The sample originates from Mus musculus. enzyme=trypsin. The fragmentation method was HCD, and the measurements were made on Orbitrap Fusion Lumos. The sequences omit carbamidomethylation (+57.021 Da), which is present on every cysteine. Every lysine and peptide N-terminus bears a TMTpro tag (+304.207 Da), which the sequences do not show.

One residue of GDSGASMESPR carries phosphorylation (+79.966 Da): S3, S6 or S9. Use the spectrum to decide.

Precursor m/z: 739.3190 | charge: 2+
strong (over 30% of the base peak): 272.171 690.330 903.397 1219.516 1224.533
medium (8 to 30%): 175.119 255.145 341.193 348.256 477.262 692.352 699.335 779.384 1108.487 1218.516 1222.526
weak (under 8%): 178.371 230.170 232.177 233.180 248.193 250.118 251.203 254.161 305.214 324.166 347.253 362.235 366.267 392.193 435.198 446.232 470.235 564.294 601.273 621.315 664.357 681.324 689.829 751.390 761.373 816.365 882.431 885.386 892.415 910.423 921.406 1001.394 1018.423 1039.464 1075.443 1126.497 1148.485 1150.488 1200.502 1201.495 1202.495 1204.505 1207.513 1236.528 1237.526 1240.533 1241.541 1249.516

The peptide is GDSGASMES(+79.97)PR, with the modification on S9. Putting the modification on S9 matches b(6) at 779.384, b(7) at 910.423 and b(8) at 1039.464; putting it on S6 does not. The signal assigned to b(5) at 692.352, b(6) at 779.384 and b(7) at 910.423 is compatible with S9 and not with S3.

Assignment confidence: 99%
Identified fragments: 175.119 y(1), 254.161 y(2)-H2O, 255.145 y(2)-NH3, 272.171 y(2), 305.214 whole tag, 341.193 y(3)-H3PO4, 362.235 b(1), 470.235 y(4)-H3PO4, 477.262 b(2), 564.294 b(3), 601.273 y(5)-H3PO4, 621.315 b(4), 664.357 a(5), 690.330 precursor-H3PO4^2+, 692.352 b(5), 751.390 a(6), 761.373 b(6)-H2O, 779.384 b(6), 816.365 y(8)-H3PO4, 882.431 a(7), 892.415 b(7)-H2O, 903.397 y(9)-H3PO4, 910.423 b(7), 1018.423 y(10)-H3PO4, 1039.464 b(8), 1108.487 b(9)-H3PO4